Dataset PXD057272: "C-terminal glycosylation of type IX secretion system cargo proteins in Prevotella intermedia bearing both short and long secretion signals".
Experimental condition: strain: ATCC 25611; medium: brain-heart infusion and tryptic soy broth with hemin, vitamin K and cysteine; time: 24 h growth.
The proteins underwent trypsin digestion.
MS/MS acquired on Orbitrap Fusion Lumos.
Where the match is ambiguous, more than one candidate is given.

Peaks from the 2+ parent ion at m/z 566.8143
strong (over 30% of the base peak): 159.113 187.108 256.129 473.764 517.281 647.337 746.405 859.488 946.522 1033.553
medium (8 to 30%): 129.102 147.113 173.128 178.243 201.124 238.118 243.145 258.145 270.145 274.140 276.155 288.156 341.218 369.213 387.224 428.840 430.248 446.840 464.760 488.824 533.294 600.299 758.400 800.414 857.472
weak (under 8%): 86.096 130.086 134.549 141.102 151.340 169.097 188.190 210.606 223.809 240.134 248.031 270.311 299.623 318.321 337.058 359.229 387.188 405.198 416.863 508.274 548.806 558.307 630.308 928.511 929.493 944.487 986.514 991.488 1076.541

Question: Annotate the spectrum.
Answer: 147.113 [y1 +K]; 276.155 [y2 +E]; 405.198 [y3 +E]; 533.294 [y4 +K]; 647.337 [y5 +N]; 746.405 [y6 +V]; 859.488 [y7 +I]; 430.248 [y7++]; 946.522 [y8 +S]; 473.764 [y8++]; 1033.553 [y9 +S]; 517.281 [y9++]; 187.108 [b2 +VS]; 274.140 [b3 +S]; 387.224 [b4 +I]; 857.472 [b8]; 986.514 [b9 +E]; 129.102 [y1-H2O]; 130.086 [y1-NH3]; 258.145 [y2-H2O]; 387.188 [y3-H2O]; 630.308 [y5-NH3]; 928.511 [y8-H2O]; 929.493 [y8-NH3]; 464.760 [y8-H2O++]; 508.274 [y9-H2O++]; 169.097 [b2-H2O]; 256.129 [b3-H2O]; 369.213 [b4-H2O]; 159.113 [a2]; 359.229 [a4]; 558.307 [precursor-NH3++]; 173.128 [internal-SI-CO]; 201.124 [internal-SI]; 243.145 [internal-NK]; 270.145 [internal-SSI-H2O]; 288.156 [internal-SSI]; 86.096 [imm(L/I)]

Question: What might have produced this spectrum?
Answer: {"VSSIVNKEEK": 0.99}

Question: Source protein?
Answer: DUF4595 domain-containing protein (CTI18_00550, A0A2G8I8W0), residues 66 to 75; it is shared, with other genes numbering 6.

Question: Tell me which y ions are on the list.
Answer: y1, y2, y3, y4, y5, y6, y7, y8 and y9.

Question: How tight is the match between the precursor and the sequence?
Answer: Error in ppm: +0.4 (calculated m/z 566.8141).

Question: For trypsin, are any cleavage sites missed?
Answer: 1, on the C-terminal side of K7.